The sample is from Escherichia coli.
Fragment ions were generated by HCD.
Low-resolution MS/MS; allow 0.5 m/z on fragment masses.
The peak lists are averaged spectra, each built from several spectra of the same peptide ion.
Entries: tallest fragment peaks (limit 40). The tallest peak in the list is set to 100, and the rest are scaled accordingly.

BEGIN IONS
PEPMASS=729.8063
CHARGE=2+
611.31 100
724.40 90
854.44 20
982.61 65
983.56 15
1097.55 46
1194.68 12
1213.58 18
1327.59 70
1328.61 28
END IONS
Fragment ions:
* 611.31 = y5
* 724.40 = y6
* 982.61 = y8
* 1097.55 = y9
* 1327.59 = y11
* 1213.58 = b10
* 1194.68 = y10-H2O
* 983.56 = y8 M+1
* 1328.61 = y11 M+1
Putative IDs: {"MDDDEEITYTAR": "99%"}
Chemical formula: C59H91N15O26S
Matched intensity: 96%
Bonds covered: 6 of 11
Taxon: Escherichia coli